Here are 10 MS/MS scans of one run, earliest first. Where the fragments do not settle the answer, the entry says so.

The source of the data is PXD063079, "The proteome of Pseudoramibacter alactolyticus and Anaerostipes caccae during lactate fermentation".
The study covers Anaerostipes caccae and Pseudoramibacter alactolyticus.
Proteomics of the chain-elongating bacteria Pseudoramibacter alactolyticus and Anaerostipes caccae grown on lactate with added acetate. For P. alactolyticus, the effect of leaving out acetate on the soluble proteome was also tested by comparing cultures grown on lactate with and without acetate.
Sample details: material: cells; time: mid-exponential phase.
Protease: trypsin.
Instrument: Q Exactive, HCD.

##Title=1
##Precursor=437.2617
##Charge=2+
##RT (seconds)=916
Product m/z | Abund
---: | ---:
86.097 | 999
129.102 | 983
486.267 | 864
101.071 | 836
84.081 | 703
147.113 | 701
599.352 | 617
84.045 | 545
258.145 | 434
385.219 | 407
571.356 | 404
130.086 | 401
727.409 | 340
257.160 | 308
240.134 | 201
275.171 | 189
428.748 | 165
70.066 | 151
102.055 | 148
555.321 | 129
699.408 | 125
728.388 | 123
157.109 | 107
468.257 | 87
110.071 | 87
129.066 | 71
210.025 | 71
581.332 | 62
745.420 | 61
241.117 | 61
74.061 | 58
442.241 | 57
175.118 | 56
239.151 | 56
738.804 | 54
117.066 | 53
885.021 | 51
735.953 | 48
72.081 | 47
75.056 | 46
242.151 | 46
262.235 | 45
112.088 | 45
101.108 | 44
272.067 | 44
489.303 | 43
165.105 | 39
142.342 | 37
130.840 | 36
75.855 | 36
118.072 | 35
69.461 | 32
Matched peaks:
ion	m/z
y1 +K	147.11
y2 +Q	275.17
y4 +TI	489.30
b3 +RLD	385.22
b4 +T	486.27
b5 +I	599.35
b6 +Q	727.41
y1-H2O	129.10
y1-NH3	130.09
y2-H2O	257.16
y2-NH3	258.15
y6-H2O	699.41
b4-H2O	468.26
a5	571.36
precursor-NH3²⁺	428.75
internal IQ	242.15
immonium T	74.06
immonium Q-NH3	84.05
immonium K-NH3	84.08
immonium L/I	86.10
immonium Q	101.07
immonium K	101.11
immonium R-NH3	112.09
Peptide call: RLDTIQK, weak, 55%

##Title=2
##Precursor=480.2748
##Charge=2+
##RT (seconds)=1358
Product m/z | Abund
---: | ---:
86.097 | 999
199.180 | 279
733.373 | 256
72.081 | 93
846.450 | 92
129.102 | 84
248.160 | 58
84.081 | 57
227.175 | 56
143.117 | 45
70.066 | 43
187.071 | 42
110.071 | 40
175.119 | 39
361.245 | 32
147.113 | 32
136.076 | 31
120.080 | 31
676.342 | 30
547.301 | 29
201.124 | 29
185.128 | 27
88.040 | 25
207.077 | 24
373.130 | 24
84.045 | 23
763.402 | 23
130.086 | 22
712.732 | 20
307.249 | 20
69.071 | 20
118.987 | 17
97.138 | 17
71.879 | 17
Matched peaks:
ion	m/z
y1 +K	147.11
y2 +T	248.16
y3 +L	361.25
y5 +GE	547.30
y6 +E	676.34
y7 +G	733.37
y8 +L	846.45
b2 +IL	227.18
y1-H2O	129.10
y1-NH3	130.09
a2	199.18
internal GE	187.07
immonium E-H2O	84.05
immonium K-NH3	84.08
immonium L/I	86.10
Peptide call: ILGEGELTK, strong, 95%
Mods: none | Molecular formula: C42H74N10O15 | Explained intensity: 78% | Cleavages seen: 7 of 8 | Protein: Large ribosomal subunit protein uL15 (rplO, E6MHK7)

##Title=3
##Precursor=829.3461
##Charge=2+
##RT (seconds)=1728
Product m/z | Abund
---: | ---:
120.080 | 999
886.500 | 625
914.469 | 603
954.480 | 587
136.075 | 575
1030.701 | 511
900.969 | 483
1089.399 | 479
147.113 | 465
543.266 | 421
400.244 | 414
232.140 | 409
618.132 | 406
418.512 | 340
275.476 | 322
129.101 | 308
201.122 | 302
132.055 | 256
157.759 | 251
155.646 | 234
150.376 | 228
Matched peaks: none made
Peptide call: no reliable match

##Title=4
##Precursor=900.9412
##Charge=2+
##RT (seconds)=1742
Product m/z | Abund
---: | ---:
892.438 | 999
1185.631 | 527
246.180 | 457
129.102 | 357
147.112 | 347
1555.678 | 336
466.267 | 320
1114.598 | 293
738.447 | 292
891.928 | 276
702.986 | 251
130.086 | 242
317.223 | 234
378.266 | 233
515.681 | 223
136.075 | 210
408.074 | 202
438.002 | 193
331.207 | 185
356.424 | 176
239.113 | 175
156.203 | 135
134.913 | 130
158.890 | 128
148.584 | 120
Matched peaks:
ion	m/z
y1 +K	147.11
y2 +V	246.18
y4 +GY	466.27
y9	1114.60
y10 +A	1185.63
b13	1555.68
y1-H2O	129.10
y1-NH3	130.09
precursor-H2O²⁺	891.93
precursor-NH3²⁺	892.44
immonium Y	136.08
Peptide call: QTQEEAISRYEGYVK, strong, 90%
Mods: none | Molecular formula: C78H121N21O28 | Explained intensity: 62% | Cleavages seen: 5 of 14 | Protein: Pyruvate:ferredoxin oxidoreductase (nifJ, E6MEU9)

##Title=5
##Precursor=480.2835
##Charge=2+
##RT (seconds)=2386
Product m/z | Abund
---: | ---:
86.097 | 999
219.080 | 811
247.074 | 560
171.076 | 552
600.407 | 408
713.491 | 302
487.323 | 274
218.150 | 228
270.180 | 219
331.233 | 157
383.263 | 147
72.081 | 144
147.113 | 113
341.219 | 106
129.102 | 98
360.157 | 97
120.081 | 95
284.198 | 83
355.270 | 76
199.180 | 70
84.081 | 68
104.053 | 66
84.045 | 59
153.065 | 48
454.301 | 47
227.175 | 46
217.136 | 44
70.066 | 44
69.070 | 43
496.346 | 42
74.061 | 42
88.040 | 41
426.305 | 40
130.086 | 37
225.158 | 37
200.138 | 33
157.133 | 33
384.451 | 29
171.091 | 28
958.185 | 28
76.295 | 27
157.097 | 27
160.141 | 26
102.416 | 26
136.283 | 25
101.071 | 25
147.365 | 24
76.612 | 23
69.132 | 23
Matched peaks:
ion	m/z
y1 +K	147.11
y4 +NIL	487.32
y5 +I	600.41
y6 +I	713.49
b2 +MD	247.07
b3 +I	360.16
y1-H2O	129.10
y1-NH3	130.09
y3-H2O	355.27
a2	219.08
internal II-CO	199.18
internal II	227.18
internal IIN	341.22
internal IINI	454.30
immonium K-NH3	84.08
immonium L/I	86.10
immonium D	88.04
immonium M	104.05
Peptide call: MDIINILK, moderate, 65%

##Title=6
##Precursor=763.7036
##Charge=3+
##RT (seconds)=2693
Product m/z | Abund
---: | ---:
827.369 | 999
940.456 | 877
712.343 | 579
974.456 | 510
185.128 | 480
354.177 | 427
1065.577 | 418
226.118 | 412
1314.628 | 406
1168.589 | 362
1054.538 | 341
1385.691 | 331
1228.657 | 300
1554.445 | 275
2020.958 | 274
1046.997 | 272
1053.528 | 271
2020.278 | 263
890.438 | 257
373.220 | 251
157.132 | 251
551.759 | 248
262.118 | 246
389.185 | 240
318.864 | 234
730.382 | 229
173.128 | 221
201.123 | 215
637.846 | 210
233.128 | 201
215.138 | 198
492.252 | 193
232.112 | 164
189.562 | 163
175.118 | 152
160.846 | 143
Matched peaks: none made
Peptide call: no reliable match

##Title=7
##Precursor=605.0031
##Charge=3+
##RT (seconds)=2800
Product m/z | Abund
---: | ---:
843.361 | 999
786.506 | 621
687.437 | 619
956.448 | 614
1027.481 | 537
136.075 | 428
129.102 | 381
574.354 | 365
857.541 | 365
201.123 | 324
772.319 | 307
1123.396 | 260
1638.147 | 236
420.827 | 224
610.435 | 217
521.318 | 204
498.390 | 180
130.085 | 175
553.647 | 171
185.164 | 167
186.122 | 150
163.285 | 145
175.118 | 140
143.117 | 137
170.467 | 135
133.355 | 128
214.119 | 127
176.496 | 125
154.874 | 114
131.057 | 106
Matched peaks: none made
Peptide call: unknown

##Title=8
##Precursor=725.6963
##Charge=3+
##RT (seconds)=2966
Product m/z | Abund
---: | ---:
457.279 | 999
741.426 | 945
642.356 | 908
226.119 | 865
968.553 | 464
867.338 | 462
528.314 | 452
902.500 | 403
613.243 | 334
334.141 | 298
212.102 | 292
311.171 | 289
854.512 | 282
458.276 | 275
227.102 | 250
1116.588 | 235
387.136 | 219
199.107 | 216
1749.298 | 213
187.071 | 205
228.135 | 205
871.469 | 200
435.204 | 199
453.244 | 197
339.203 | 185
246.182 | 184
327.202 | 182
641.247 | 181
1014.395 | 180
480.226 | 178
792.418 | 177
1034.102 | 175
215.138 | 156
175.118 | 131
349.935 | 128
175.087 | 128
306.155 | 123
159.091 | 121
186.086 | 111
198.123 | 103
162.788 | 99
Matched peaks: none made
Peptide call: no confident match

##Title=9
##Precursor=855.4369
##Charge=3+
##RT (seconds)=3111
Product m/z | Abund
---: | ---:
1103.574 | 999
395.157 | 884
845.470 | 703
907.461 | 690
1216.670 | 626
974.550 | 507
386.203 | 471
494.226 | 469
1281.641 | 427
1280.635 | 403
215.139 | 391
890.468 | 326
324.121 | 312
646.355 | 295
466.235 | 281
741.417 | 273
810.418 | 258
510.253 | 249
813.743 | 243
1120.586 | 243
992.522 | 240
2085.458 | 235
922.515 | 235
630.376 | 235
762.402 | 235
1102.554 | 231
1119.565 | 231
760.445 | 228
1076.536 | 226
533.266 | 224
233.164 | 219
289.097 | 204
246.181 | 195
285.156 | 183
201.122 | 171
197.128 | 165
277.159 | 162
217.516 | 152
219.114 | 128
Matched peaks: none made
Peptide call: no peptide assigned

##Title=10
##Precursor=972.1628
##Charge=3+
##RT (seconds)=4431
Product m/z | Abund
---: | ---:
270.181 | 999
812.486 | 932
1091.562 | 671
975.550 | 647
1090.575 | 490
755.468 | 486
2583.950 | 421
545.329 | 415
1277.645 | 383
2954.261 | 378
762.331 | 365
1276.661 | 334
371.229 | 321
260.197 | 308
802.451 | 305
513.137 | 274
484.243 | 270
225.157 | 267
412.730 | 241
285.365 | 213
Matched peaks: none made
Peptide call: unknown